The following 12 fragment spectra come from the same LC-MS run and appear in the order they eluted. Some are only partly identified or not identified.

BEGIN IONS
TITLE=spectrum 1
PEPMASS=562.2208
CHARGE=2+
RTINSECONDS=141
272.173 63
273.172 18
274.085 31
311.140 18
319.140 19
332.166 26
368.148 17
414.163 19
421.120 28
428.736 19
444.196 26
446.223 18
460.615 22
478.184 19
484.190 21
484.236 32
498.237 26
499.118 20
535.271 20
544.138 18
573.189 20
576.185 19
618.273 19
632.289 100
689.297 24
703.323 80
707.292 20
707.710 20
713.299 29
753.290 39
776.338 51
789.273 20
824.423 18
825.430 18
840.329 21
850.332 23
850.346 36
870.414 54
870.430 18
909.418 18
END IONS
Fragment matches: 272.173 y2, 632.289 y5, 703.323 y6, 850.346 y7, 274.085 b2, 421.120 b3
Shortlist:
1) (+27.99)-NMM(+15.99)AAC(+71.04)DPR | 85%
Modifications: formylation on the N-terminus, oxidation on M3 and propionamide on C6; Calculated mass: 1122.4256 Da; Error: +1.3 ppm; Bond coverage: 4 of 8; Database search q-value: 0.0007; Neutral mass: 1122.427 Da

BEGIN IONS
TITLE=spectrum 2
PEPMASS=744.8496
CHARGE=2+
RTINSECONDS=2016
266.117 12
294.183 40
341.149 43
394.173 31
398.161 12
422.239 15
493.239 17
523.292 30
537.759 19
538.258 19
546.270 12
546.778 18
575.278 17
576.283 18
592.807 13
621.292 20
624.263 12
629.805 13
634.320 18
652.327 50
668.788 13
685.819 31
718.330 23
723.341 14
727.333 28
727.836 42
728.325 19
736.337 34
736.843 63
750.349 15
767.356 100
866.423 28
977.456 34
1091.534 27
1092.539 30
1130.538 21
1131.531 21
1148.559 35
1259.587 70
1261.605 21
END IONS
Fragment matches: 294.183 y2, 422.239 y3, 523.292 y4, 652.327 y5, 767.356 y6, 866.423 y7, 1091.534 y9, 546.270 y9²⁺, 1148.559 y10, 341.149 b3, 398.161 b4, 634.320 y5-H2O, 977.456 y8-NH3, 537.759 y9-NH3²⁺, 1130.538 y10-H2O, 1131.531 y10-NH3, 1259.587 y11-NH3, 629.805 y11-H2O²⁺, 736.337 p-NH3²⁺, 538.258 y9-NH3²⁺ 13C, 1092.539 y9 13C
Shortlist:
1) T(-18.01)EQGPQVDETQFK | 60%
2) TE(-18.01)QGPQVDETQFK | 30%
Positional isomers that this scan does not fully resolve.
Neutral mass: 1487.685 Da

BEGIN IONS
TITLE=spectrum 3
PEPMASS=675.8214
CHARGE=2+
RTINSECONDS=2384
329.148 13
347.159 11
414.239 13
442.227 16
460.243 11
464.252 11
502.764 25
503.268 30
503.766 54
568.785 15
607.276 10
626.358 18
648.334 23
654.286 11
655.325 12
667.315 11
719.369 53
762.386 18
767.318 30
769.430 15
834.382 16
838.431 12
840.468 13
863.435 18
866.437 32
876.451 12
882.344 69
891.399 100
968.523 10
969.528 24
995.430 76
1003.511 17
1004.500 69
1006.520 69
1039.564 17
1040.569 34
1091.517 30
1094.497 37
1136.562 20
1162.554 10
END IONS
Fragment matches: 834.382 y7, 891.399 y8, 1004.500 y9, 1091.517 y10, 1162.554 y11, 347.159 b4, 460.243 b5, 329.148 b4-H2O, 442.227 b5-H2O, 667.315 p-NH3²⁺
Shortlist:
1) TSASIGS(+27.99)LC(+71.04)ADAR | 35%
Neutral mass: 1349.628 Da

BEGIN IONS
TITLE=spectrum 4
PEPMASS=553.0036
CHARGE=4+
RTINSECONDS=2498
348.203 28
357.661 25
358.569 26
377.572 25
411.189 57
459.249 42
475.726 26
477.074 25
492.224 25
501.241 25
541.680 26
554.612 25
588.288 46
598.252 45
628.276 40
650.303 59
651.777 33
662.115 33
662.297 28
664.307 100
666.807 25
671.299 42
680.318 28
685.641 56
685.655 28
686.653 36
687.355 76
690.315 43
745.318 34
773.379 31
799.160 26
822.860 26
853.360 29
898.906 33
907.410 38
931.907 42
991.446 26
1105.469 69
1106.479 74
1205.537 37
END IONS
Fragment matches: 459.249 y3, 588.288 y4, 687.355 y5, 1105.469 y8, 671.299 y10²⁺, 822.860 y13²⁺, 685.641 y17³⁺, 662.297 y10-H2O²⁺, 411.189 int PPTN(+0.98), 1106.479 y8 13C
Shortlist:
1) GPPPTN(+0.98)GVM(+15.99)HVDEC(+71.04)VEFHR | 80%
2) GPPPTNGVM(+15.99)HVDEC(+71.04)VEFHR selected as M+1 | 10%
Either deamidation, or the instrument picked a heavier isotope.
Neutral mass: 2207.985 Da

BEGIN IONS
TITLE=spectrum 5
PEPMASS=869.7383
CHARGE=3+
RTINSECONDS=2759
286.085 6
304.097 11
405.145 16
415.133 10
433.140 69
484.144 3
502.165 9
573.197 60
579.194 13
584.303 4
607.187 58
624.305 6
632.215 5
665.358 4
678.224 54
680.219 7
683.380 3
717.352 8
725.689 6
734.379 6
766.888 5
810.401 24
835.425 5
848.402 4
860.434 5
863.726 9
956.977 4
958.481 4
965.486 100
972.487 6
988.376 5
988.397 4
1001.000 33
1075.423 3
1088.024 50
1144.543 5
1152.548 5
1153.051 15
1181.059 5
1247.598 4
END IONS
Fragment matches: 734.379 y8, 835.425 y9, 972.487 y10, 1247.598 y13, 624.305 y13²⁺, 717.352 y15²⁺, 766.888 y16²⁺, 810.401 y17²⁺, 965.486 y20²⁺, 1001.000 y21²⁺, 1088.024 y22²⁺, 1152.548 y23²⁺, 1181.059 y24²⁺, 304.097 b3, 433.140 b4, 607.187 b5, 678.224 b6, 988.376 b9, 1075.423 b10, 956.977 y20-NH3²⁺, 286.085 b3-H2O, 415.133 b4-H2O, 405.145 a4, 579.194 a5, 863.726 p-H2O³⁺, 584.303 int PNVSVS
Shortlist:
1) (+27.99)-MSGEC(+71.04)APNVSVSVSTSHTTISGGGSR | 40%
Neutral mass: 2606.193 Da

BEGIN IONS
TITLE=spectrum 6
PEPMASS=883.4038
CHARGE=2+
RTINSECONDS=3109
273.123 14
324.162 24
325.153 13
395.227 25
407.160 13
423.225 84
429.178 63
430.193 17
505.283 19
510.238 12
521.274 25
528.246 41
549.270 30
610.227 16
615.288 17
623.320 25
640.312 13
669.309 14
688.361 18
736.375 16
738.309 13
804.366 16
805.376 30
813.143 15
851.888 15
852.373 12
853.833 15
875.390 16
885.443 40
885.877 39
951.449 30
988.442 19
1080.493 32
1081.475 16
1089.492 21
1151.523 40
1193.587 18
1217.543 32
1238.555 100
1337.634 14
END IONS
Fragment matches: 510.238 y4, 623.320 y5, 988.442 y8, 1089.492 y9, 1217.543 y10, 804.366 y14²⁺, 549.270 b6, 875.390 b9-H2O, 1238.555 b12-H2O, 521.274 a6
Shortlist:
1) SAYGGLQTS(+27.99)SYLM(+15.99)STR | 30%
2) SAYGGLQTSS(+27.99)YLM(+15.99)STR | 10%
Positional isomers that this scan does not fully resolve.
Neutral mass: 1764.793 Da

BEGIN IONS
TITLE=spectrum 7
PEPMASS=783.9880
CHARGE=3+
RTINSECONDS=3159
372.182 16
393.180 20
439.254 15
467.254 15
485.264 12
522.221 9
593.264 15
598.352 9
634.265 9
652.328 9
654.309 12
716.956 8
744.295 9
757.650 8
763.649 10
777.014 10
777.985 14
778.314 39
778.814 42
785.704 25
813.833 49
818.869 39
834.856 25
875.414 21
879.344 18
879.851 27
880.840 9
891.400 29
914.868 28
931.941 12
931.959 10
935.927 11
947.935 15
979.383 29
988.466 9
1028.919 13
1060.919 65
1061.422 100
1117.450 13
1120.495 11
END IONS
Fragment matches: 778.314 y12²⁺, 813.833 y13²⁺, 879.344 y14²⁺, 914.868 y15²⁺, 979.383 y16²⁺, 1060.919 y17²⁺, 393.180 b3, 522.221 b4, 593.264 b5, 1028.919 y17-CH4SO²⁺, 777.985 p-H2O³⁺, 778.814 y12²⁺ 13C, 879.851 y14²⁺ 13C, 1061.422 y17²⁺ 13C
Shortlist:
1) TQYEAMASSN(+0.98)M(+15.99)HEAEEWYR | 40%
Neutral mass: 2348.942 Da

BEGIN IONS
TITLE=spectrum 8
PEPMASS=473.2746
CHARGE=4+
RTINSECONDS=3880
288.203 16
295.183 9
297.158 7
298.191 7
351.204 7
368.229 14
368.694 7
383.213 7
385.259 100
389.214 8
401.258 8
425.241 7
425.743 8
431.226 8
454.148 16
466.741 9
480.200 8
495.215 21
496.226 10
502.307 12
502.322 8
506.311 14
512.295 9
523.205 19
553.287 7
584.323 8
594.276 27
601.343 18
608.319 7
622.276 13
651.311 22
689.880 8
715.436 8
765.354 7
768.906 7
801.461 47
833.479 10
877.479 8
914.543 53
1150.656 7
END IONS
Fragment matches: 288.203 y2, 385.259 y3, 601.343 y5, 801.461 y7, 914.543 y8, 1150.656 y10, 877.479 b7, 368.229 y3-NH3, 584.323 y5-NH3, 523.205 int PC(+71.04)NH, 622.276 int PC(+71.04)NHV
Shortlist:
1) IIKPC(+71.04)NHVLSLS(-18.01)FPIR | 40%
Neutral mass: 1889.069 Da

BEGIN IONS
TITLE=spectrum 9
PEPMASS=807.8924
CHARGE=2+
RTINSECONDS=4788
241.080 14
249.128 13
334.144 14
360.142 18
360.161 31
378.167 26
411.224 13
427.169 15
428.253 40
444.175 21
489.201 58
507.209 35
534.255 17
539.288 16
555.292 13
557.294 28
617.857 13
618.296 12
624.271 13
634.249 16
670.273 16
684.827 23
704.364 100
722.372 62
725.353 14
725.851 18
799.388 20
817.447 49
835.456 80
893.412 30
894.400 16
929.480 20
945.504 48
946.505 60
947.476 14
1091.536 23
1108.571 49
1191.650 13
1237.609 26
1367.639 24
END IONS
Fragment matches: nothing assigned
Shortlist: unknown
Neutral mass: 1613.770 Da

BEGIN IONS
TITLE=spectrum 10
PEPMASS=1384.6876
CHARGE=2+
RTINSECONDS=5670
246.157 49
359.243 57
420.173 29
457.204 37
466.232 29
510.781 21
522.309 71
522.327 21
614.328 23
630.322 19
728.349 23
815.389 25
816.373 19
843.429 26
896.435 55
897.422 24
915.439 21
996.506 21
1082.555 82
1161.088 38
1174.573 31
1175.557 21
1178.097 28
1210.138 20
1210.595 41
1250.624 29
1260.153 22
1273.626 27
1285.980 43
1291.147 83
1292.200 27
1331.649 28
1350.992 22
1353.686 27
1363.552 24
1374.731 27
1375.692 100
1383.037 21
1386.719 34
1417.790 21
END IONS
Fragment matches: 246.157 y2, 359.243 y3, 522.309 y4, 1082.555 y10, 1210.595 y11, 1178.097 y22²⁺, 1291.147 y24²⁺, 728.349 b7, 815.389 b8, 1174.573 b11, 896.435 b9-H2O, 1375.692 p-NH3²⁺
Shortlist:
1) VSPETVDSVIM(+15.99)GNVLQSSSDAIYLAR selected as M+1 | 45%
2) VSPETVDSVIM(+15.99)GN(+0.98)VLQSSSDAIYLAR | 25%
Either deamidation, or the instrument picked a heavier isotope.
Neutral mass: 2767.361 Da (M+1 peak)

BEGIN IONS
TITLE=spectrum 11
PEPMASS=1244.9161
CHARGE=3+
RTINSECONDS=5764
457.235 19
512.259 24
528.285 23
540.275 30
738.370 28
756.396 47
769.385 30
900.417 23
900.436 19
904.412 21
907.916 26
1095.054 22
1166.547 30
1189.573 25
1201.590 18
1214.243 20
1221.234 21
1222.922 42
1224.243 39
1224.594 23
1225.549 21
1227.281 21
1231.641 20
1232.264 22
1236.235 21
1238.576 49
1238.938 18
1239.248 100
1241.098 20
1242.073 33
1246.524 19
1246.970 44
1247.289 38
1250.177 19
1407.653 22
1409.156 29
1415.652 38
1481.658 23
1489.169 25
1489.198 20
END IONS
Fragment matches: 907.916 y16²⁺, 1166.547 y20²⁺, 1407.653 y24²⁺, 1489.169 y25²⁺, 457.235 b5, 528.285 b6, 756.396 b8, 738.370 b8-H2O, 1239.248 p-NH3³⁺
Shortlist:
1) IAGTNAEVM(+31.99)PAQWEFQIGPC(+71.04)EGISM(+15.99)GDHLWVAR | 30%
2) IAGTNAEVMPAQW(+31.99)EFQIGPC(+71.04)EGISM(+15.99)GDHLWVAR | 10%
Positional isomers that this scan does not fully resolve.
Neutral mass: 3731.726 Da

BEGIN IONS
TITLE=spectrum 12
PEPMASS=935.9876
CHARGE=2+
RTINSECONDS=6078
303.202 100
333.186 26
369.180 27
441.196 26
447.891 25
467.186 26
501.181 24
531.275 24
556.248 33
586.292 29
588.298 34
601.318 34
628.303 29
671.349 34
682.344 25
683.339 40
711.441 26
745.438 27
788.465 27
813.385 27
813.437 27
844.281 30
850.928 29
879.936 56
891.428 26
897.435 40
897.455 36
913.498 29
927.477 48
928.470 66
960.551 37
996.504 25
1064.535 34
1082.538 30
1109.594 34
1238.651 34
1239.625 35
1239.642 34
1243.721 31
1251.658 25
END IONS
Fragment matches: 303.202 y3, 1238.651 y11, 850.928 y15²⁺, 897.435 b8, 996.504 b9, 927.477 p-NH3²⁺
Shortlist:
1) LGFSEVELVQMVVDGVK plus a sodium ion in place of a proton (+21.982 Da), site not determined | 35%
Neutral mass: 1869.961 Da

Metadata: This sample is of Homo sapiens origin. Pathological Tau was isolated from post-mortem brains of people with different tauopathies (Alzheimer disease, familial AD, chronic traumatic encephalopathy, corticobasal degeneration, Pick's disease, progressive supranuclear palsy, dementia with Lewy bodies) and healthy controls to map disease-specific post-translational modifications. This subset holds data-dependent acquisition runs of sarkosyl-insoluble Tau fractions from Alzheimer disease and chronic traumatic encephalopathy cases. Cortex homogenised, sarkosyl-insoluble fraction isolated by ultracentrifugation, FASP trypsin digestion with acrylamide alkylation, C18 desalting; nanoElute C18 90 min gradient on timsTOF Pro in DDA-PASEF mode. Conditions of this sample: material: cerebral cortex; clinical group: chronic traumatic encephalopathy; extract: sarkosyl-insoluble fraction. Enzyme: trypsin. MS instrument: timsTOF Pro.